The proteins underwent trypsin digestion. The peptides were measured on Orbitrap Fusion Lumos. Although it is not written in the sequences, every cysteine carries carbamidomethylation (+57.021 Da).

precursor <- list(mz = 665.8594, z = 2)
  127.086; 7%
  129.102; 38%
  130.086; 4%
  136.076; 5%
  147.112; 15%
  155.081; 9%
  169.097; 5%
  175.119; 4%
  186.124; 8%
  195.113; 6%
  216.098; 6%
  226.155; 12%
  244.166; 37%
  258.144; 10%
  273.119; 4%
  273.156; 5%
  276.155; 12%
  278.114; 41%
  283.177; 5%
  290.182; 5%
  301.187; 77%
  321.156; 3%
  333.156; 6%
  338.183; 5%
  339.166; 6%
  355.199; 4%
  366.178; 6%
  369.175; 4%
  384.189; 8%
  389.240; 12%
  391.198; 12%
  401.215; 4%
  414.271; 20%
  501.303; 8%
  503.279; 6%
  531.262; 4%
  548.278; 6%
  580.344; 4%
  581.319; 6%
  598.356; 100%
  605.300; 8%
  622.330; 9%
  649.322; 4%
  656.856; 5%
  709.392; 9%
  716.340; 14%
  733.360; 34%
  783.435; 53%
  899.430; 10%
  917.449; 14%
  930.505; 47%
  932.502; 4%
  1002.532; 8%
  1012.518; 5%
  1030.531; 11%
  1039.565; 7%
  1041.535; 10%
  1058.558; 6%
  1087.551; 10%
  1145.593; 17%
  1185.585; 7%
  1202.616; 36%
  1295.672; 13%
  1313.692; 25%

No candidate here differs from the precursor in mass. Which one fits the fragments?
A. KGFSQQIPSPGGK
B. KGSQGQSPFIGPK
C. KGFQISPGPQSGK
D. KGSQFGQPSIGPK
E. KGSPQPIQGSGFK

Selected: D, KGSQFGQPSIGPK.

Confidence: confident
Matched peaks: {"y6": 598.356, "y3": 301.187, "y8": 783.435, "y9": 930.505, "y1-18": 129.102, "y2": 244.166, "y12": 1202.616, "b7": 733.360, "y4": 414.271, "y11": 1145.593, "y1": 147.112, "b7-17": 716.340, "b9": 917.449, "y2-18": 226.155, "b10": 1030.531, "y10-17": 1041.535, "b11": 1087.551, "b9-18": 899.430, "int SIG": 258.144, "int GP": 155.081, "y7-17": 709.392, "y5": 501.303, "b6": 605.300, "b2": 186.124, "a10": 1002.532, "b4-17": 384.189, "int GP-28": 127.086, "y12-17": 1185.585, "int QFG": 333.156, "y10": 1058.558, "b5": 548.278, "int SQ": 216.098, "b2-17": 169.097, "y3-18": 283.177, "prec-18^2+": 656.856, "b3": 273.156, "b10-18": 1012.518, "y6-18": 580.344, "y1-17": 130.086, "int GSQ": 273.119, "b4": 401.215, "y7-17^2+": 355.199}